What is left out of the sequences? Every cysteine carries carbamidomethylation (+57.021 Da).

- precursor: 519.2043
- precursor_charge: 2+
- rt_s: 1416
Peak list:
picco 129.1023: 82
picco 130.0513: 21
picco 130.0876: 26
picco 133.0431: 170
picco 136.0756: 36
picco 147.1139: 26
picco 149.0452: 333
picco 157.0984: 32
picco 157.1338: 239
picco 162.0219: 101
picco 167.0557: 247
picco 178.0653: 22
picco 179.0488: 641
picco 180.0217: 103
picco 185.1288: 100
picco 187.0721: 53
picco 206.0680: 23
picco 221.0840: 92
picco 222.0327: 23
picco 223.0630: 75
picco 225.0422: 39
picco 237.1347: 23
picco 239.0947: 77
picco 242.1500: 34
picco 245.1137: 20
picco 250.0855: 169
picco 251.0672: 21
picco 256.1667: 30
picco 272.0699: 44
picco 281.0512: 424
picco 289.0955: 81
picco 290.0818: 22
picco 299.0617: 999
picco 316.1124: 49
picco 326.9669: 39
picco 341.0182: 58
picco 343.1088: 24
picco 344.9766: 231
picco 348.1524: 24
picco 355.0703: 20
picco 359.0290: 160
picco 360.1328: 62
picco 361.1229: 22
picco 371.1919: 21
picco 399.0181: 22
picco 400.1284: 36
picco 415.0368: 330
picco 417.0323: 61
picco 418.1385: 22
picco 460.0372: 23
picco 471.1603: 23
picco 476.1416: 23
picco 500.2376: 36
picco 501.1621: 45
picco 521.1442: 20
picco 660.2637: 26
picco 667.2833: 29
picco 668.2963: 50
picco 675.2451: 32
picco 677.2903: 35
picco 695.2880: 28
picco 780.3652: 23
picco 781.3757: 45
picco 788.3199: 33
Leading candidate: ALGEECQAC, 99%
Modified residues: only the fixed ones
Species: Aspergillus oryzae
Observed mass: 1036.394 Da
Cleavage: one end was not made by the enzyme
Residues whose order the peaks leave open: A1-L2
Assignments:
* 133.0431 = immonium C(cam)
* 157.1338 = a2
* 179.0488 = y1
* 185.1288 = b2
* 242.1500 = b3
* 250.0855 = y2
* 316.1124 = internal-GEE
* 360.1328 = y3-H2O
* 371.1919 = b4
* 400.1284 = internal-ECQ-H2O
* 418.1385 = internal-ECQ
* 476.1416 = internal-GEEC
* 500.2376 = b5
* 521.1442 = y4-NH3
* 660.2637 = b6
* 788.3199 = b7

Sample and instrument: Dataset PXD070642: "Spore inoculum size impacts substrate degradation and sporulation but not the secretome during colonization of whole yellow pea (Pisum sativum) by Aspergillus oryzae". The study's record names Lathyrus oleraceus and Aspergillus oryzae RIB40. Recorded for this sample: material: aqueous extract of colonized pea; time: 7 days; medium: whole yellow pea (solid-state fermentation). The protease used was trypsin. The instrument was Orbitrap Exploris 480.